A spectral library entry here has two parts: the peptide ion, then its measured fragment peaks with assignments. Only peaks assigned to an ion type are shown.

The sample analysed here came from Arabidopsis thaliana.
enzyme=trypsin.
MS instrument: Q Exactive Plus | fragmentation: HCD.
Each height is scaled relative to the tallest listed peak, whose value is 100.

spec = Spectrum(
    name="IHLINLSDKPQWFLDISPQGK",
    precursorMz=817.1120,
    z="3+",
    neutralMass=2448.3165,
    mz=np.array([101.071,110.071,120.080,129.102,130.086,147.112,159.091,173.127,185.091,199.179,201.122,204.134,223.155,226.118,227.174,228.133,233.163,251.149,261.157,341.217,364.232,429.247,477.315,516.271,629.359,708.361,744.385,779.414,811.430,857.467,873.445,910.982,929.983,987.003,1004.530,1043.551,1100.090,1415.725]),
    intensity=np.array([13.82,32.23,72.07,48.36,13.26,19.29,16.55,14.29,7.26,15.23,12.31,18.27,15.11,18.24,7.84,16.11,7.42,100.00,9.22,8.91,54.83,31.08,8.30,16.20,12.43,8.79,10.15,21.75,6.57,8.78,9.04,8.40,9.34,22.46,10.26,31.30,48.93,14.60]),
    label=["Imm-Q","Imm-H","Imm-F","y1-H2O","y1-NH3","y1","Imm-W","internal LS-CO","internal SP","internal LI-CO","internal LS","y2","a2","internal PQ","internal LI","internal IN","internal FL-CO","b2","internal FL","internal LIN","b3","y4","b4","y5","y6","y12++","y7","y20+++","precursor-NH3+++","y8","y15++","b15++","y16++","y17++","y9","y18++","y19++","y12"]
)
Conf.: secure

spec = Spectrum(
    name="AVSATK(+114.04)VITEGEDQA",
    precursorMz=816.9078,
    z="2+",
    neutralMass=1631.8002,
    mz=np.array([101.071,143.118,171.112,187.071,200.102,201.086,218.113,231.097,240.133,244.092,258.144,302.098,311.170,316.113,329.180,333.139,342.213,412.216,417.161,430.156,430.228,431.139,443.261,455.295,502.179,502.259,514.297,519.204,556.345,648.244,654.354,672.365,731.285,732.262,749.292,753.422,771.433,862.378,884.517,961.441,967.548,985.566,1114.604,1203.587,1304.627]),
    intensity=np.array([10.58,100.00,63.87,14.17,29.08,34.01,35.57,9.45,19.46,50.44,22.63,10.50,21.62,48.97,10.87,24.98,9.97,12.20,13.40,23.85,16.59,9.44,16.44,13.04,8.48,13.09,8.27,23.58,22.33,19.76,10.27,33.37,10.80,12.07,55.37,8.07,45.80,23.67,50.29,10.57,8.18,19.27,18.92,14.77,12.03]),
    label=["Imm-Q","a2","b2","internal EG","y2-H2O","y2-NH3","y2","internal TE","b3-H2O","internal DQ","b3","internal GED","b4-H2O","y3-NH3","b4","y3","internal K(+114.04)V","b5-H2O","internal TEGE","internal GEDQ","b5","internal EGED","internal TK(+114.04)V","internal K(+114.04)VI","y5-NH3","internal SATK(+114.04)","internal ATK(+114.04)V","y5","internal TK(+114.04)VI","y6","b6-H2O","b6","y7-H2O","y7-NH3","y7","b7-H2O","b7","y8","b8","y9","b9-H2O","b9","b10","y10","y11"]
)
Conf.: secure

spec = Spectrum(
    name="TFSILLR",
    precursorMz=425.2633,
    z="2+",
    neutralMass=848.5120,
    mz=np.array([120.081,158.094,173.128,175.119,183.114,199.180,201.123,207.112,221.128,227.175,235.108,249.123,271.176,288.202,314.207,318.146,336.155,365.735,384.259,401.287,416.257,427.291,514.370,583.393,601.402,730.461,748.471]),
    intensity=np.array([28.93,2.65,5.80,11.46,1.16,2.40,4.51,2.16,100.00,1.70,2.08,12.87,3.52,5.26,2.61,3.25,2.09,1.98,2.93,13.29,3.27,1.06,11.69,2.07,93.07,1.26,5.55]),
    label=["Imm-F","y1-NH3","internal SI-CO","y1","internal SI-H2O","internal IL-CO","internal SI","internal FS-CO","a2","internal IL","internal FS","b2","y2-NH3","y2","internal SIL","b3-H2O","b3","y6-H2O++","y3-NH3","y3","precursor-H2O++","internal SILL","y4","y5-H2O","y5","y6-H2O","y6"]
)
Conf.: secure

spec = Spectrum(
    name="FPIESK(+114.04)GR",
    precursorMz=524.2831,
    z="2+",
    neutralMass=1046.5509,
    mz=np.array([102.055,120.081,175.119,217.133,245.128,450.748,515.271,561.310,672.346,690.351,803.434,900.487]),
    intensity=np.array([7.42,58.89,20.42,20.84,18.40,100.00,11.07,26.71,6.04,58.11,55.81,18.62]),
    label=["Imm-E","Imm-F","y1","a2","b2","y7++","precursor-H2O++","y4","y5-H2O","y5","y6","y7"]
)
Conf.: secure

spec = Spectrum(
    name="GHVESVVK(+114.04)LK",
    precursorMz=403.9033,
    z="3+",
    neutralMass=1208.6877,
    mz=np.array([102.055,110.072,129.102,130.087,147.113,167.093,195.088,217.082,260.197,294.156,301.205,328.234,342.214,356.230,395.202,423.199,482.237,492.220,502.335,510.230,581.303,591.287,601.404,609.299]),
    intensity=np.array([10.83,30.54,58.79,20.03,38.43,8.14,49.71,7.75,34.25,30.62,8.18,8.32,9.11,12.49,11.98,24.95,6.89,36.65,100.00,48.85,9.07,44.68,63.09,35.74]),
    label=["Imm-E","Imm-H","y1-H2O","y1-NH3","y1","a2","b2","internal ES","y2","b3","y4++","internal K(+114.04)L-CO","internal VK(+114.04)","internal K(+114.04)L","a4","b4","a5","b5-H2O","y3","b5","a6","b6-H2O","y4","b6"]
)
Conf.: secure